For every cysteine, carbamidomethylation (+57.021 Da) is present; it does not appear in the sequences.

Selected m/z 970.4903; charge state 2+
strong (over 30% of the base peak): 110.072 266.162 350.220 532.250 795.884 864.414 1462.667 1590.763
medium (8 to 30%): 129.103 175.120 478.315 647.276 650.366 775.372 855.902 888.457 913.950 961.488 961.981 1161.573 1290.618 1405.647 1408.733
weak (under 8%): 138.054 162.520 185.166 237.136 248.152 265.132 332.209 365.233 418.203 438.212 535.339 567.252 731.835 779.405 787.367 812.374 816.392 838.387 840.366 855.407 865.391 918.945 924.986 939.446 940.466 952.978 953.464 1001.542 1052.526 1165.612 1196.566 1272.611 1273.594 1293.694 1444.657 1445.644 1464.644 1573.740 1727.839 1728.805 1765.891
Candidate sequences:
1. IVHKGDECILKDNNER, probability 99%
Matched intensity: 90%
Backbone bonds with an ion: 14 of 15
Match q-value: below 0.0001
Neutral mass: 1938.966 Da
Peak labels: 110.072 (imm(H)) | 175.120 (y1) | 185.166 (a2) | 237.136 (internal VH) | 266.162 (internal HK) | 332.209 (b3-H2O) | 350.220 (b3) | 365.233 (internal VHK) | 418.203 (y3) | 438.212 (internal HKGD) | 478.315 (b4) | 532.250 (y4) | 535.339 (b5) | 647.276 (y5) | 650.366 (b6) | 731.835 (y12++) | 775.372 (y6) | 779.405 (b7) | 787.367 (y13-NH3++) | 795.884 (y13++) | 855.407 (y14-H2O++) | 855.902 (y14-NH3++) | 864.414 (y14++) | 888.457 (y7) | 913.950 (y15++) | 939.446 (b8) | 961.488 (prec-H2O++) | 961.981 (prec-NH3++) | 1001.542 (y8) | 1052.526 (b9) | 1161.573 (y9) | 1165.612 (b10) | 1272.611 (y10-H2O) | 1273.594 (y10-NH3) | 1290.618 (y10) | 1293.694 (b11) | 1405.647 (y11) | 1408.733 (b12) | 1444.657 (y12-H2O) | 1445.644 (y12-NH3) | 1462.667 (y12) | 1573.740 (y13-NH3) | 1590.763 (y13)

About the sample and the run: The sample is from Homo sapiens. Experimental condition: material: integrin adhesion complexes from keratinocytes; time: 72 h culture; extract: DTBP-crosslinked integrin adhesion complex isolation, in-gel trypsin digestion. Proteolysis: trypsin. MS instrument: Q Exactive HF.